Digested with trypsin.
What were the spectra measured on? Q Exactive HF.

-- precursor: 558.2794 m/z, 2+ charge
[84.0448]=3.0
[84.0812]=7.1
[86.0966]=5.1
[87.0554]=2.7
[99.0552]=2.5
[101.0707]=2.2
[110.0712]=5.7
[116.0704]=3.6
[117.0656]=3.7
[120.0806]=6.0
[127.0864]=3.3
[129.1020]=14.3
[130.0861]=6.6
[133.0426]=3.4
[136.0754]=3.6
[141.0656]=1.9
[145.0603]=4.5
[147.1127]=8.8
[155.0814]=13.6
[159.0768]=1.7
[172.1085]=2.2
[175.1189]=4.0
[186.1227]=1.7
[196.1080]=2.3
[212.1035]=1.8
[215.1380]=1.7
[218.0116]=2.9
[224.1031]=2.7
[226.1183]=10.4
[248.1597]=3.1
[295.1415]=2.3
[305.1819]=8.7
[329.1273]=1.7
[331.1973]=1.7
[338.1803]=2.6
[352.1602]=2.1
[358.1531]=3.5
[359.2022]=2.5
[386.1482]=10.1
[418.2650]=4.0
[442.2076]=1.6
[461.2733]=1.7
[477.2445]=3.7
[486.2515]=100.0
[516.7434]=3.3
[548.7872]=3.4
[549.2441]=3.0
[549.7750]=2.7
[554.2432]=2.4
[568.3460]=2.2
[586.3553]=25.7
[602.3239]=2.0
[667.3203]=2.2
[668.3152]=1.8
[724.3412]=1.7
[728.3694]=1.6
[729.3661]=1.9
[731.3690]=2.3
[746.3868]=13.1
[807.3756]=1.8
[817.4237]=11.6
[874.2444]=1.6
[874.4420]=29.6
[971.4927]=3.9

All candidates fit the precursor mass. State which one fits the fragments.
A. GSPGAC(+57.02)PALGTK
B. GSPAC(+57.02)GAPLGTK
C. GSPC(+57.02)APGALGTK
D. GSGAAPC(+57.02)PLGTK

Candidate A.

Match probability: 99%
What each peak is: 147.1127 = y1+, 248.1597 = y2+, 305.1819 = y3+, 418.2650 = y4+, 586.3553 = y6+, 746.3868 = y7+, 817.4237 = y8+, 874.4420 = y9+, 971.4927 = y10+, 486.2515 = y10++, 145.0603 = b2+, 129.1020 = y1-H2O+, 130.0861 = y1-NH3+, 568.3460 = y6-H2O+, 728.3694 = y7-H2O+, 477.2445 = y10-H2O++, 224.1031 = b3-H2O+, 352.1602 = b5-H2O+, 117.0656 = a2+, 127.0864 = PG-CO internal, 141.0656 = GT-H2O internal, 155.0814 = PG internal, 159.0768 = GT internal, 226.1183 = PGA internal, 329.1273 = AC(+57.02)P internal, 386.1482 = PGAC(+57.02) internal, 442.2076 = C(+57.02)PAL internal, 84.0812 = imm. K-NH3, 86.0966 = imm. L/I, 133.0426 = imm. C(cam)